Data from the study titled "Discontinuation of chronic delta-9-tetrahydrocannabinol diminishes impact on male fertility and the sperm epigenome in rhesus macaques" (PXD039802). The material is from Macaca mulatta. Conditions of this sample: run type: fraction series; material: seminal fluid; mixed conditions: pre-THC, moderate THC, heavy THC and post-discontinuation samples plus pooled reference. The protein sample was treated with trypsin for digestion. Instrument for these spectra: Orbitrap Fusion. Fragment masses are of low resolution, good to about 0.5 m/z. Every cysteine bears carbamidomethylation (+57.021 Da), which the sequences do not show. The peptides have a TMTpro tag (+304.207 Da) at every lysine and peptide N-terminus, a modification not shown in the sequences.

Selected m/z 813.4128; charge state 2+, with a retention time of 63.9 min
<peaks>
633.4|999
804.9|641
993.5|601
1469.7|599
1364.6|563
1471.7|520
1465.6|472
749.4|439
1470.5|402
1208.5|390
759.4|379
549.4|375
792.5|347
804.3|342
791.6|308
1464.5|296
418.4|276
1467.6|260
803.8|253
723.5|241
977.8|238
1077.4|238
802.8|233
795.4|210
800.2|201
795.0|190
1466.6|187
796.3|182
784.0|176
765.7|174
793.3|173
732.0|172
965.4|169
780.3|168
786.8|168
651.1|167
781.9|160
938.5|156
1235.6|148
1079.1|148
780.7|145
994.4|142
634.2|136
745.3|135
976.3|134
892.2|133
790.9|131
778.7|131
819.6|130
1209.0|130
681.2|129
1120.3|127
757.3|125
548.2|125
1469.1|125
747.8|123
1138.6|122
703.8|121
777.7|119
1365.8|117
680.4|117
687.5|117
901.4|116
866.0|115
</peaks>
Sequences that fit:
1. LMNTNDLEESR - 95%
Formula: C60[13C]7H113N17[15N]2O25S; Calculated mass: 1624.8051 Da; Error: +3.6 ppm; Intensity explained: 27%; Bonds covered: 5 of 10; From protein: Legumain (LGMN, G7MZ11); Protein positions: 319-329
Fragment ions:
ion	m/z
y5	633.4
b6	993.5
b9	1364.6
y10	1208.5
b2	549.4
parent-18^2+	804.3
b1	418.4
y9	1077.4
b8	1235.6
b6 isotope	994.4
y5 isotope	634.2